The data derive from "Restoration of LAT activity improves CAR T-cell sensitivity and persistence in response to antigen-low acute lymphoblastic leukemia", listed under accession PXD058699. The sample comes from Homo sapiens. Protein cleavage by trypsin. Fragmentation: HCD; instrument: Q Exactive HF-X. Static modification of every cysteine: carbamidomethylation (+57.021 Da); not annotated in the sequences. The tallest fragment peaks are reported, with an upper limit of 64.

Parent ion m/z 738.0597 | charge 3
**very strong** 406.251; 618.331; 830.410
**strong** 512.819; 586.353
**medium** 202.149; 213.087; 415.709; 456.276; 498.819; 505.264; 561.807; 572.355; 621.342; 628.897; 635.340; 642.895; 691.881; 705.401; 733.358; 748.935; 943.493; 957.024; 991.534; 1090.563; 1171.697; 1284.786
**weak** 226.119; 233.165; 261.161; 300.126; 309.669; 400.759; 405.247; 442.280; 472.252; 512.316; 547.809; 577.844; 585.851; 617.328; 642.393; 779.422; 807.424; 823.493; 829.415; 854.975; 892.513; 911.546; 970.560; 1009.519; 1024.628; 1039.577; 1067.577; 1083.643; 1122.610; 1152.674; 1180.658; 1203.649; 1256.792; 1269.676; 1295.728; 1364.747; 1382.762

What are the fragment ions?
406.25 y3 +PQR[Label:13C(6)]; 618.33 y5 +PD; 309.67 y5^2+; 733.36 y6 +D; 830.41 y7 +P; 415.71 y7^2+; 943.49 y8 +L; 472.25 y8^2+; 1090.56 y9 +F; 1203.65 y10 +L; 957.02 y17^2+; 300.13 b2 +K[Label:2H(4)]S[Phospho]; 1009.52 b9; 505.26 b9^2+; 1122.61 b10 +L; 561.81 b10^2+; 1269.68 b11 +F; 635.34 b11^2+; 1382.76 b12 +L; 691.88 b12^2+; 991.53 y18-H3PO4^2+; 202.15 b2-H3PO4; 911.55 b9-H3PO4; 456.28 b9-H3PO4^2+; 1024.63 b10-H3PO4; 512.82 b10-H3PO4^2+; 1171.70 b11-H3PO4; 586.35 b11-H3PO4^2+; 1284.79 b12-H3PO4; 1364.75 b12-H2O; 642.90 b12-H3PO4^2+; 748.94 b14-H3PO4^2+; 854.98 b16-H3PO4^2+; 705.40 precursor-H3PO4^3+; 213.09 int(PD); 226.12 int(PQ); 233.17 int(LF-CO); 261.16 int(LF)

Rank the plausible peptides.
K[Label:2H(4)]S[Phospho]PR[Label:13C(6)]PAGPQLFLPDPDPQR[Label:13C(6)] [99%]

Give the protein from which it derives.
Protein PAXX (PAXX, Q9BUH6), residues 151 to 169.

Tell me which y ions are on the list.
y3, y5, y6, y7, y8, y9, y10 and y17.